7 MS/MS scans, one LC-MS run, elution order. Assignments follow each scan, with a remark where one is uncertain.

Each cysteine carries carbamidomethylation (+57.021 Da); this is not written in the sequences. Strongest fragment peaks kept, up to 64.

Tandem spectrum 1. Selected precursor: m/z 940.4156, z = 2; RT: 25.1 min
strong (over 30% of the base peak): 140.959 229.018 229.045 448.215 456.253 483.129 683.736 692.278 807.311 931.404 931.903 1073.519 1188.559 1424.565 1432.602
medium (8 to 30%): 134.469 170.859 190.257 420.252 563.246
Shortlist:
1) RIADSSVQTDDEDGESR, 90%
Chemical formula: C72H118N24O35
Error: -1.3 ppm
Protein match: Protein bassoon (BSN, Q9UPA5)
Location: 2579-2595
Fragment matches:
448.22	y4+
456.25	b4+
563.25	y5+
692.28	y6+
807.31	y7+
931.40	precursor-H2O++
931.90	precursor-NH3++
1073.52	b10+
1188.56	b11+
1424.57	y13+
1432.60	b13+

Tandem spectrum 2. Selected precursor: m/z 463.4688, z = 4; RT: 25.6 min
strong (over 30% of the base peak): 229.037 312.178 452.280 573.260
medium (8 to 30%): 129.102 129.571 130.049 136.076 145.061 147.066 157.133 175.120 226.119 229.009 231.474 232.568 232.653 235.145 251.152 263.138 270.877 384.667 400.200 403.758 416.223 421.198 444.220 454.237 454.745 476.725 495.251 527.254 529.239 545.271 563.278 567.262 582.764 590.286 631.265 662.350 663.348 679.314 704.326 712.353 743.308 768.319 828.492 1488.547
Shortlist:
1) ARDTEPQTALHGM[Oxidation]DHR, 99%
Chemical formula: C74H119N27O27S
Error: -1.5 ppm
Protein match: IQ motif and SEC7 domain-containing protein 1 (IQSEC1, Q6DN90)
Location: 276-291
Fragment matches:
175.12	y1+
312.18	y2+
384.67	y6++
416.22	a4+
444.22	b4+
476.73	y8++
495.25	y9-CH4SO++
527.25	y9++
545.27	a5+
567.26	y5-CH4SO+
573.26	b5+
582.76	y10-NH3++
631.27	y5+
704.33	y12++
768.32	y6+

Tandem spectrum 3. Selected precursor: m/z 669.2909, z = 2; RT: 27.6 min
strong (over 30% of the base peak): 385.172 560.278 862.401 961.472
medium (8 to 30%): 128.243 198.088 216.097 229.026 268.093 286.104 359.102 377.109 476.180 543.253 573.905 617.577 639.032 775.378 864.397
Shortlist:
1) [Acetyl]-SSCVSSQPSSNR, 90%
Chemical formula: C50H84N18O23S
Error: -0.4 ppm
Protein match: Calcium/calmodulin-dependent protein kinase kinase 2 (CAMKK2, Q96RR4)
Location: 2-13
Fragment matches:
198.09	internal SQ-H2O
216.10	internal SQ
359.10	b3-H2O+
377.11	b3+
476.18	b4+
543.25	y5-NH3+
560.28	y5+
775.38	y7+
862.40	y8+
961.47	y9+

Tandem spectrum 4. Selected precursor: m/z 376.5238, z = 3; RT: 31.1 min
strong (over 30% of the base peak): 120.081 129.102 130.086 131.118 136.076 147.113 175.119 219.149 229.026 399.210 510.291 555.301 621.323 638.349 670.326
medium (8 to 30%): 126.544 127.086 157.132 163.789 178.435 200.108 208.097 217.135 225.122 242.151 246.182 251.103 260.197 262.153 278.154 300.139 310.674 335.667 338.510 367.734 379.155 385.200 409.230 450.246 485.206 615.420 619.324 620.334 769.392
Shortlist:
1) GGPFVDGVHSR, 99%
Chemical formula: C49H74N16O15
Error: -2.1 ppm
Protein match: Liprin-alpha-4 (PPFIA4, O75335)
Location: 498-508
Fragment matches:
120.08	imm(F)
175.12	y1+
200.11	y3++
262.15	y2+
278.15	y5++
335.67	y6++
338.51	y9+++
385.20	y7++
399.21	y3+
555.30	y5+
670.33	y6+
769.39	y7+

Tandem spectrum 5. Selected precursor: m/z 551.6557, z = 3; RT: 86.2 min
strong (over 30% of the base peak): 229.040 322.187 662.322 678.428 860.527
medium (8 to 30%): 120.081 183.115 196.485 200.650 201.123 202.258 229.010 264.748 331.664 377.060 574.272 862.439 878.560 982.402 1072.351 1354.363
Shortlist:
1) TRPPLLISLPQDFR, 90%
Chemical formula: C76H125N21O20
Error: +2.6 ppm
Protein match: Partitioning defective 6 homolog alpha (PARD6A, Q9NPB6)
Location: 127-140
Fragment matches:
120.08	imm(F)
201.12	internal IS
322.19	y2+
331.66	y5++
662.32	y5+
678.43	b6+
860.53	b8-H2O+
862.44	y7+

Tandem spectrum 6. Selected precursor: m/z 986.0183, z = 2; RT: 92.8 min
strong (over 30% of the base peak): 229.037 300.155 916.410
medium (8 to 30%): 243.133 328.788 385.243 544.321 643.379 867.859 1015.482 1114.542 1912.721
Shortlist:
1) LEGIPAYIVVPQTAPDCK, 90%
Chemical formula: C89H143N21O27S
Error: +1.9 ppm
Protein match: Serine racemase (SRR, Q9GZT4)
Location: 97-114
Fragment matches:
243.13	b2+
300.16	b3+
643.38	internal PAYIVV
916.41	y8+
1015.48	y9+
1114.54	y10+

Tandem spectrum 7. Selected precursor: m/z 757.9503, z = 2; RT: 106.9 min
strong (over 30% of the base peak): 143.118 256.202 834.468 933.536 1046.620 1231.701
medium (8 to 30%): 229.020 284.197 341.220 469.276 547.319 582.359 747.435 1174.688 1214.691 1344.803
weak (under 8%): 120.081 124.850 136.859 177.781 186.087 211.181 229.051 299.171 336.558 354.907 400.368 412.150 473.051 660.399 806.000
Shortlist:
1) IGGINSLLSKQAVSK, 55%
2) IGIGNSLLSKQAVSK, 35%
Two adjacent residues could be the other way round.
Fragment matches under the best match:
143.12	a2+
299.17	internal QAV
341.22	b4+
547.32	b11-H2O++
660.40	y6+
747.44	y7+
1174.69	y11+
1344.80	y13+

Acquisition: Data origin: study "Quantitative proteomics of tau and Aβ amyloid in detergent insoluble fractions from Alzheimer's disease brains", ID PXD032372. This sample is of Homo sapiens origin. Sarkosyl-insoluble pellets from frontal cortex of Alzheimer's disease brains were analysed by quantitative proteomics to measure amyloid-beta and tau peptides and their modifications. All runs are from AD brains; there is no control group. Conditions of this sample: material: frontal cortex; clinical group: Alzheimer's disease. The proteins were cleaved with trypsin. Fragmentation: HCD; instrument: Orbitrap Eclipse.